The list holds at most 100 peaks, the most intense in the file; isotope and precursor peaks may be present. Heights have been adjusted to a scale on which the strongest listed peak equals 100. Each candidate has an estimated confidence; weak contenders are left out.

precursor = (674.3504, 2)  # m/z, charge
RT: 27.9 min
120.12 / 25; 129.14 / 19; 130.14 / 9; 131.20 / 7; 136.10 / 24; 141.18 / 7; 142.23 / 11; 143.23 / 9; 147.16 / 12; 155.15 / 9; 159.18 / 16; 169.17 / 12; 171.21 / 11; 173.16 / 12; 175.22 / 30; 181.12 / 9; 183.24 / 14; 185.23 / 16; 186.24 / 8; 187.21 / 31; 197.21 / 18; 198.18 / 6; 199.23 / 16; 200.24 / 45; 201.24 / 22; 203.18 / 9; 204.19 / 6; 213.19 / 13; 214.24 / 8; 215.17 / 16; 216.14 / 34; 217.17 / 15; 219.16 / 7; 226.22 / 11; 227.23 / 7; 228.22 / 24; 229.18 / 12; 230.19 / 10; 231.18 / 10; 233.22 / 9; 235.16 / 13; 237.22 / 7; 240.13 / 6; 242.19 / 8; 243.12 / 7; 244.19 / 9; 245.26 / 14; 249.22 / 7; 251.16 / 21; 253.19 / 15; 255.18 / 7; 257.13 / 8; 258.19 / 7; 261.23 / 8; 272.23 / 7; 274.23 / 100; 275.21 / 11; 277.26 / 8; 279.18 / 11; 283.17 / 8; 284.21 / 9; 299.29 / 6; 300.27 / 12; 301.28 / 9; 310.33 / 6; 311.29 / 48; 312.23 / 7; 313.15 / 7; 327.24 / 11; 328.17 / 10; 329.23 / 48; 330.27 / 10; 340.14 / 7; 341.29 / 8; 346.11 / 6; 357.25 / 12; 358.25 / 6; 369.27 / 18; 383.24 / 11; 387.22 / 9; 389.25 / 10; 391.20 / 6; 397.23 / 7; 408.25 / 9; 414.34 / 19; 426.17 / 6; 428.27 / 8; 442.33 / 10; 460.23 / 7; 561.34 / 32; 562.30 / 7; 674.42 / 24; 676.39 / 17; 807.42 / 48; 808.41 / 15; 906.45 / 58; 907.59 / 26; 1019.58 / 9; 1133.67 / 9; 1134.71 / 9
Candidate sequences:
* ITNIVMDTADVR: very strong
Formula: C56H98N16O20S | Calculated mass: 1346.6864 Da | Precursor mass error: -0.1 ppm | Protein: Basement membrane-specific heparan sulfate proteoglycan core protein isoform X32 (LOC409722, A0A7M7MMJ1) | Protein's organism: Apis mellifera | Precursor neutral mass: 1346.686 Da
Assignments: 274.23 -> y2; 906.45 -> y8; 807.42 -> y7; 329.23 -> b3; 311.29 -> b3-H2O; 561.34 -> y5; 187.21 -> a2; 175.22 -> y1; 907.59 -> y8 13C; 414.34 -> a4; 197.21 -> b2-H2O; 676.39 -> y6; 215.17 -> b2; 808.41 -> y7 13C; 442.33 -> b4; 389.25 -> y3; 1019.58 -> y9; 1133.67 -> y10; 257.13 -> y2-NH3; 562.30 -> y5 13C; 460.23 -> y4

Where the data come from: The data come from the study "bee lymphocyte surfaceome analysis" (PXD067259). The sample under study is from Apis mellifera. The sample: material: hemocytes; extract: cell-surface tryptic shaving peptides. Proteins were proteolysed with trypsin. Tandem mass spectra were obtained on Orbitrap Exploris 240 by means of HCD fragmentation. The fragment scans are low resolution (about ±0.5 m/z).